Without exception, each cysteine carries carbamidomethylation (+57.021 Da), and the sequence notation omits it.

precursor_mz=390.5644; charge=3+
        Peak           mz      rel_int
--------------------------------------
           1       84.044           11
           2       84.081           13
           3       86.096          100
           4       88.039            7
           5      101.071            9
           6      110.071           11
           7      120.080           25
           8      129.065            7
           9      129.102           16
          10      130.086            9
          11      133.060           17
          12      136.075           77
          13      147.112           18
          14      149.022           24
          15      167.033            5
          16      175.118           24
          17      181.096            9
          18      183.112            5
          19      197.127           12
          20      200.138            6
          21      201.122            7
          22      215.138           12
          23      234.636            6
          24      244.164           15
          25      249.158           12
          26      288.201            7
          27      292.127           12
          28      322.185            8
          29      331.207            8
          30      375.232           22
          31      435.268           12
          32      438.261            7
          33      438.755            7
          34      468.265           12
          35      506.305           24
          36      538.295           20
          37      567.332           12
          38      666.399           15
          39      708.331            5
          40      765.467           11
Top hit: IYQVVVHGVR
Confidence: 99%
Modified residues: none
Chemical formula: C54H88N16O13
Calculated mass: 1168.6717 Da
Precursor error: -0.3 ppm
Explained intensity: 53%
Cleavages seen: 6 of 9
Source protein: Ubiquitin-like domain-containing protein (A0A671UXE1)
Protein positions: 53-62
Species: Sparus aurata
Matched peaks: 84.044 imm(Q-NH3), 86.096 imm(L/I), 101.071 imm(Q), 110.071 imm(H), 136.075 imm(Y), 175.118 y1, 234.636 y4(2+), 249.158 a2, 292.127 int(YQ), 331.207 y3, 435.268 int(VVVH), 438.755 y8-NH3(2+), 468.265 y4, 567.332 y5, 666.399 y6, 765.467 y7

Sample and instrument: Organism of origin: Sparus aurata. Digestion of the proteins employed trypsin. Instrument used: Q Exactive.